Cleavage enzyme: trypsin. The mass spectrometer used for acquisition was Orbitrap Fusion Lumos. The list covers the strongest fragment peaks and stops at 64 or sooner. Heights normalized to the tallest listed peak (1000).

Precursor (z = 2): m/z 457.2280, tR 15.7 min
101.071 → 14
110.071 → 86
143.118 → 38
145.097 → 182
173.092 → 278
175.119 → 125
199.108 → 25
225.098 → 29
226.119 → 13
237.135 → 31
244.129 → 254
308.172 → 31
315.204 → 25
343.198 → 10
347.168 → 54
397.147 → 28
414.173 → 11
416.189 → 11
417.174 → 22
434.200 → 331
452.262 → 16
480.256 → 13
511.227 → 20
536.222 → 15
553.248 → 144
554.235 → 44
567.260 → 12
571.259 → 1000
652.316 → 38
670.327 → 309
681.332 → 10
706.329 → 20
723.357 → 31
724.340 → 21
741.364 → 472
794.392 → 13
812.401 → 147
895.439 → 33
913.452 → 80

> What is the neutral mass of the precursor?
From (m/z − 1.00728) × 2 we get 912.441 Da.

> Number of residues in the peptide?
9 amino acid residues.

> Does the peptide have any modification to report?
Modifications to report: none.

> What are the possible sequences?
TAAVHSGDR [secure]

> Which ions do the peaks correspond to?
110.071 is H immonium, 145.097 is a2, 173.092 is b2, 175.119 is y1, 225.098 is internal-HS, 226.119 is b3-H2O, 237.135 is internal-VH, 244.129 is b3, 308.172 is internal-AVH, 315.204 is a4, 343.198 is b4, 347.168 is y3, 397.147 is internal-HSGD, 416.189 is y4-H2O, 417.174 is y4-NH3, 434.200 is y4, 452.262 is a5, 480.256 is b5, 553.248 is y5-H2O, 554.235 is y5-NH3, 571.259 is y5, 652.316 is y6-H2O, 670.327 is y6, 723.357 is y7-H2O, 724.340 is y7-NH3, 741.364 is y7, 794.392 is y8-H2O, 812.401 is y8, 913.452 is precursor

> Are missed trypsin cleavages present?
Zero missed sites.